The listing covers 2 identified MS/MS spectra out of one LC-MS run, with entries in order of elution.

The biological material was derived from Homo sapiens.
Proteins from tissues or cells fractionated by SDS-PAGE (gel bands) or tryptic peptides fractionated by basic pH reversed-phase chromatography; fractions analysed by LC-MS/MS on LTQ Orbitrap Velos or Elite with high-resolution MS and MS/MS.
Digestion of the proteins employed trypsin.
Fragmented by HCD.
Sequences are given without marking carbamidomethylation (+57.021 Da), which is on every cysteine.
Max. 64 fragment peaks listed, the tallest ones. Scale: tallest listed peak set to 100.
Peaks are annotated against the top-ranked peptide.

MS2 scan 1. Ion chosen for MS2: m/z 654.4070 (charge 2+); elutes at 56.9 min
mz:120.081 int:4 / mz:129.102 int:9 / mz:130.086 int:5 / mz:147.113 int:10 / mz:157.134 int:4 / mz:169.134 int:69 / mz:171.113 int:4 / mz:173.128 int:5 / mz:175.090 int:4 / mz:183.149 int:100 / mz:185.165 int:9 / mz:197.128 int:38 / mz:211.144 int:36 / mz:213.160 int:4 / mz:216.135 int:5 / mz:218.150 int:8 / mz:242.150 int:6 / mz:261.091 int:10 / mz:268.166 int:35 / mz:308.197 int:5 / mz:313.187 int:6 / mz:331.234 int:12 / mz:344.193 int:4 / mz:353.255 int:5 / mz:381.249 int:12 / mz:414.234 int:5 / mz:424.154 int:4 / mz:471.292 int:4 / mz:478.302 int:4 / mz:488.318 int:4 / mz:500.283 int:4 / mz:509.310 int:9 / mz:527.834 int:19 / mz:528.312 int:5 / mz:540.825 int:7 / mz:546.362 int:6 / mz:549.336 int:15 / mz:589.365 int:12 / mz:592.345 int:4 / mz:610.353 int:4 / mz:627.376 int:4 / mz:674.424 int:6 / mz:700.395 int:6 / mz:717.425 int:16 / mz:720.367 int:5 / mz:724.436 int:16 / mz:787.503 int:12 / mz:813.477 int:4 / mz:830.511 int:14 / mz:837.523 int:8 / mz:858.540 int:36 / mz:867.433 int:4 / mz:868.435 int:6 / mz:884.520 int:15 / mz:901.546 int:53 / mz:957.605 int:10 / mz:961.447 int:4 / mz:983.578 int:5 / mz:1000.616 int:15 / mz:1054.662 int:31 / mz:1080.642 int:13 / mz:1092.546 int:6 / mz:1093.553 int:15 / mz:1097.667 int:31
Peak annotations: {"y1-H2O": 129.102, "y1-NH3": 130.086, "y1": 147.113, "internal-PV-CO": 169.134, "internal-VA": 171.113, "a2": 183.149, "internal-PV": 197.128, "b2": 211.144, "y2": 218.150, "internal-LQ": 242.150, "internal-PVA": 268.166, "b3": 308.197, "internal-ALQ": 313.187, "y3": 331.234, "internal-LPVA": 381.249, "internal-ALQT": 414.234, "y4-NH3": 471.292, "b5": 478.302, "y4": 488.318, "internal-LQTR[Deamidated]": 500.283, "internal-PVALQ": 509.310, "y10-NH3++": 540.825, "y10++": 549.336, "y5": 589.365, "internal-PVALQT": 610.353, "y6-NH3": 700.395, "y6": 717.425, "y7-NH3": 813.477, "y7": 830.511, "y8-NH3": 884.520, "y8": 901.546, "y9": 1000.616, "y10-NH3": 1080.642, "y10": 1097.667}
Top hit: PLPVALQTR[Deamidated]LAK (confidence 90%) / PLPVALQ[Deamidated]TRLAK (confidence 10%)
Too few site-determining ions to place the modification firmly.
Precursor mass error: +1.7 ppm | Residues whose order the peaks leave open: P1-L2

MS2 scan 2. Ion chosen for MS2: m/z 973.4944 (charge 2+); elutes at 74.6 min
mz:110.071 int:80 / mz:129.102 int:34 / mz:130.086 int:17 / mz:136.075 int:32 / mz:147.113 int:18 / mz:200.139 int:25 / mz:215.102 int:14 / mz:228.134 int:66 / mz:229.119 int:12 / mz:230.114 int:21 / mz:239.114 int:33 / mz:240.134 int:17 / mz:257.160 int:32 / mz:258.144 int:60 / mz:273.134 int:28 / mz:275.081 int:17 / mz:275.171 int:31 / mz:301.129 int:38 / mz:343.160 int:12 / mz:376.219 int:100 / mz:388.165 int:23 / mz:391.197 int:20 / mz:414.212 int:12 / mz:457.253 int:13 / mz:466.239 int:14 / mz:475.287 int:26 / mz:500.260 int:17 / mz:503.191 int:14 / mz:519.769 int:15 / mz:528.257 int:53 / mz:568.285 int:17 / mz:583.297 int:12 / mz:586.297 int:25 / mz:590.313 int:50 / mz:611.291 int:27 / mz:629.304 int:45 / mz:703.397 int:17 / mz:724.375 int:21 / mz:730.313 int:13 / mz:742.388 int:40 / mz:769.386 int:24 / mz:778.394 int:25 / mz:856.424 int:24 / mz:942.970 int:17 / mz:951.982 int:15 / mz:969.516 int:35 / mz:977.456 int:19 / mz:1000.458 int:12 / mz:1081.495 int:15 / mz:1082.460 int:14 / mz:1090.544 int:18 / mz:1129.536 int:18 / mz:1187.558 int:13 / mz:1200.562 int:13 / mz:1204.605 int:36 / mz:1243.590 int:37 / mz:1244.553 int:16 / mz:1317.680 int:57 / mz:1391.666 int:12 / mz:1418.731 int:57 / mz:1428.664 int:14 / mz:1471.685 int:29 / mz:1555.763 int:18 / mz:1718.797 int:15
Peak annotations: {"imm. H": 110.071, "y1-H2O": 129.102, "y1-NH3": 130.086, "imm. Y": 136.075, "y1": 147.113, "a2": 200.139, "internal-DV": 215.102, "b2": 228.134, "internal-ID": 229.119, "internal-TQ": 230.114, "internal-HT": 239.114, "y2-H2O": 257.160, "y2-NH3": 258.144, "internal-YH-CO": 273.134, "internal-CN": 275.081, "y2": 275.171, "internal-YH": 301.129, "internal-NID": 343.160, "y3": 376.219, "internal-NLC": 388.165, "b3": 391.197, "internal-IYH": 414.212, "internal-HTLN": 466.239, "y4": 475.287, "a4": 500.260, "internal-CNID": 503.191, "b4": 528.257, "y5": 590.313, "b5-H2O": 611.291, "b5": 629.304, "y6": 703.397, "b6-H2O": 724.375, "b6": 742.388, "y13-H2O++": 769.386, "y13++": 778.394, "b7": 856.424, "b8": 969.516, "y9": 1090.544, "b9": 1129.536, "y10": 1204.605, "b10": 1243.590, "y11": 1317.680, "y12": 1418.731, "b12": 1471.685}
Top hit: [Carbamyl]-AIYHTLNLCNIDVTQK (confidence 99%)
Precursor mass error: +0.8 ppm | Residues whose order the peaks leave open: A1-I2